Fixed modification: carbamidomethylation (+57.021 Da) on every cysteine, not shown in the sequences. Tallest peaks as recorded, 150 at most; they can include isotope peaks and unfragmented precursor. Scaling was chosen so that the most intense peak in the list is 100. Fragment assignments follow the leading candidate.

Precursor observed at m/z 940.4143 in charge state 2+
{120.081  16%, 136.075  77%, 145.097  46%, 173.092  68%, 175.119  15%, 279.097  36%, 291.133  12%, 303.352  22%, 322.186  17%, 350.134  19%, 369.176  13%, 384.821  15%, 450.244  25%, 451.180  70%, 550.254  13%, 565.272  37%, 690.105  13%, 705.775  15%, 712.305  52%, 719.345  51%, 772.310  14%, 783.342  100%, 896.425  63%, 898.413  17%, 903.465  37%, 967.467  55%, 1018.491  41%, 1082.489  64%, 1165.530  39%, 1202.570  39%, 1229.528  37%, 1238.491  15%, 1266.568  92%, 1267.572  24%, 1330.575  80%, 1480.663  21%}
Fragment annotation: F immonium = 120.08; Y immonium = 136.08; a2 = 145.10; b2 = 173.09; y1 = 175.12; int YD = 279.10; y2 = 322.19; int AYD = 350.13; y3 = 450.24; b4 = 451.18; b5 = 550.25; y4 = 565.27; y5 = 712.31; y6-CH4SO = 719.35; y6 = 783.34; y7 = 896.43; y8-CH4SO = 903.47; y8 = 967.47; y9-CH4SO = 1018.49; y9 = 1082.49; y10-CH4SO = 1165.53; y10 = 1229.53; y11-CH4SO = 1266.57; y11-CH4SO+i = 1267.57; y11 = 1330.58; y13-CH4SO = 1480.66
Top candidate: TAYDVTM(+15.99)DALAM(+15.99)DQFR
Confidence: firm
Chemical formula: C79H122N20O29S2
Cleavages seen: 13 of 15
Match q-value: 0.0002
Protein: ATP-citrate synthase (ATP-citrate (Pro-S-)-lyase) (NAMH_0714, B9L917)
Location: 90-105
Precursor neutral mass: 1878.814 Da

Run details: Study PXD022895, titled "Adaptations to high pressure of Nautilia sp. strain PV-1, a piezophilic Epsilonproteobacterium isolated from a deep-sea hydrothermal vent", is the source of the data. The sample was obtained from Nautilia sp. PV-1. The digest was prepared with trypsin. Data were collected on Q Exactive HF.